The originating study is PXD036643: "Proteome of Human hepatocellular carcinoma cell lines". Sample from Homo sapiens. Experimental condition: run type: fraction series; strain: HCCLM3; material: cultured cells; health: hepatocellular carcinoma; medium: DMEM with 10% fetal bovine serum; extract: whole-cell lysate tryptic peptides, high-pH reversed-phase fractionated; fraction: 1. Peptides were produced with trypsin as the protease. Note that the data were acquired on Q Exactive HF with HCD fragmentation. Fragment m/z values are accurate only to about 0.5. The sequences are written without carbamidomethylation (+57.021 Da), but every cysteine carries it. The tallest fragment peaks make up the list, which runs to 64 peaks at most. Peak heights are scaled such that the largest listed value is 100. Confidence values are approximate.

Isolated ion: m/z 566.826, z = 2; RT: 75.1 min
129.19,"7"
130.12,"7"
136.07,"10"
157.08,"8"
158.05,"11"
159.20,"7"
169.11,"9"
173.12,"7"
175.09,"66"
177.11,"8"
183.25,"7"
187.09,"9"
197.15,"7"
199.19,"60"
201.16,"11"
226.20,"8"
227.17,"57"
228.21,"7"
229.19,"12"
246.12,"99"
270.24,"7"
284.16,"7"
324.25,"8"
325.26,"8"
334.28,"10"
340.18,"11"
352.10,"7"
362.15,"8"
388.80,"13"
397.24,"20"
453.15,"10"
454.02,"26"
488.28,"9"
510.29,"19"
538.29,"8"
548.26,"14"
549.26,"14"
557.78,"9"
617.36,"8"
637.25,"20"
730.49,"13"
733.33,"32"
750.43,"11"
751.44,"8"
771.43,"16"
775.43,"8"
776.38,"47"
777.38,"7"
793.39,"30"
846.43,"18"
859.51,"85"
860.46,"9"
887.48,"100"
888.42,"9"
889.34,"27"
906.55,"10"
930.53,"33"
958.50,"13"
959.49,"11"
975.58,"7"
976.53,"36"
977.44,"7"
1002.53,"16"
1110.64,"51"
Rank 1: LLLPWLEAR with a sodium ion in place of a proton (+21.982 Da); the site is not settled
Chance of being right: 90%
Alternative assignments: none close
Protein's organism: Homo sapiens | Neutral mass: 1131.637 Da
Fragment annotation:
129.19,"7" <?>
130.12,"7" <?>
136.07,"10" <?>
157.08,"8" <y1-H2O>
158.05,"11" <y1-NH3>
159.20,"7" <?>
169.11,"9" <?>
173.12,"7" <?>
175.09,"66" <y1>
177.11,"8" <?>
183.25,"7" <?>
187.09,"9" <?>
197.15,"7" <?>
199.19,"60" <a2>
201.16,"11" <?>
226.20,"8" <?>
227.17,"57" <b2>
228.21,"7" <?>
229.19,"12" <y2-NH3>
246.12,"99" <y2>
270.24,"7" <?>
284.16,"7" <?>
324.25,"8" <?>
325.26,"8" <?>
334.28,"10" <?>
340.18,"11" <b3>
352.10,"7" <?>
362.15,"8" <?>
388.80,"13" <?>
397.24,"20" <y3 or y6 2+>
453.15,"10" <?>
454.02,"26" <y7 2+>
488.28,"9" <?>
510.29,"19" <y4>
538.29,"8" <?>
548.26,"14" <?>
549.26,"14" <?>
557.78,"9" <parent-H2O 2+>
617.36,"8" <?>
637.25,"20" <?>
730.49,"13" <?>
733.33,"32" <?>
750.43,"11" <?>
751.44,"8" <?>
771.43,"16" <?>
775.43,"8" <y6-H2O>
776.38,"47" <y6-NH3>
777.38,"7" <y6-NH3 M+1>
793.39,"30" <y6>
846.43,"18" <?>
859.51,"85" <?>
860.46,"9" <?>
887.48,"100" <b7>
888.42,"9" <?>
889.34,"27" <?>
906.55,"10" <y7>
930.53,"33" <?>
958.50,"13" <b8>
959.49,"11" <?>
975.58,"7" <?>
976.53,"36" <?>
977.44,"7" <?>
1002.53,"16" <y8-NH3>
1110.64,"51" <?>